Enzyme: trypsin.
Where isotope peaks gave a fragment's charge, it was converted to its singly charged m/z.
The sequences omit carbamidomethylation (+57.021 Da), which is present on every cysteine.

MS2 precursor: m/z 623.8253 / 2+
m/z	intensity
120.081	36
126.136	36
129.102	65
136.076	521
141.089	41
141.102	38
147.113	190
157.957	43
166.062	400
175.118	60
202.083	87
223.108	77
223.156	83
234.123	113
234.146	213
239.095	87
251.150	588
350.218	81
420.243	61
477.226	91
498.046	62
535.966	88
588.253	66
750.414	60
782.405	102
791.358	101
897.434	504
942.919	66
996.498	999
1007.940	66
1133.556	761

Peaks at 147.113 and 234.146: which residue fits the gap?
They sit 87.033 apart, and that matches serine (S) (residue mass 87.032).

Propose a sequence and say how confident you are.
IHVDFSQSVSK (prob. 99%)

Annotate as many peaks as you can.
mz,ion
996.498,y9
1133.556,y10
251.150,b2
897.434,y8
234.146,y2
147.113,y1
782.405,y7
223.156,a2
350.218,b3
129.102,y1-H2O
420.243,y4
120.081,immonium F

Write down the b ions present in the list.
b2 and b3.